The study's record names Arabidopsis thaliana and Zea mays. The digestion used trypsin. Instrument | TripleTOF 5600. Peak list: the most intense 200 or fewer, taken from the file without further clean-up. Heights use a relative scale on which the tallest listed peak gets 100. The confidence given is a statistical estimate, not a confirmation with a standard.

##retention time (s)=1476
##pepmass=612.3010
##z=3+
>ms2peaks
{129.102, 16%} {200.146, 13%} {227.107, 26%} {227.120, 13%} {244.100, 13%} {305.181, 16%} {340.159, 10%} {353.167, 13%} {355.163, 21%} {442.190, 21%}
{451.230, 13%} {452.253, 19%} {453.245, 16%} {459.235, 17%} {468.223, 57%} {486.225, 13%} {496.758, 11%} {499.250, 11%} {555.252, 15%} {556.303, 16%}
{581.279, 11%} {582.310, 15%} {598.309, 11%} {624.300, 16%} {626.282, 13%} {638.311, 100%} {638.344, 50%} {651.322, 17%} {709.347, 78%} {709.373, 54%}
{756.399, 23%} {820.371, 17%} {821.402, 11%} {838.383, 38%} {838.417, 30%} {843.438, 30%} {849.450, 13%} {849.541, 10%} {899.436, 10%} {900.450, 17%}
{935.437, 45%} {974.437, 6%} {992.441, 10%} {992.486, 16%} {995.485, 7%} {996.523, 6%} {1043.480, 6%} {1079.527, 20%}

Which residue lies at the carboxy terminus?
It is lysine (K).

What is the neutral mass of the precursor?
1833.881 Da, where the mass equals 3 times (m/z − 1.00728).

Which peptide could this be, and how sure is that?
AKQDIEASGPEAGEFSAK (99%)

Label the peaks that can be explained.
y3 at 305.181, y4 at 452.253, y5 at 581.279, y6 at 638.311, y7 at 709.347, y8 at 838.383, y9 at 935.437, y9^2+ at 468.223, y10 at 992.486, y11 at 1079.527, b2 at 200.146, b5 at 556.303, b7 at 756.399, b8 at 843.438, b9 at 900.450, b10^2+ at 499.250, y1-H2O at 129.102, y8-H2O at 820.371, y9-H2O^2+ at 459.235, y10-H2O at 974.437, b11-NH3^2+ at 555.252, internal GPEA at 355.163, internal QDIE at 486.225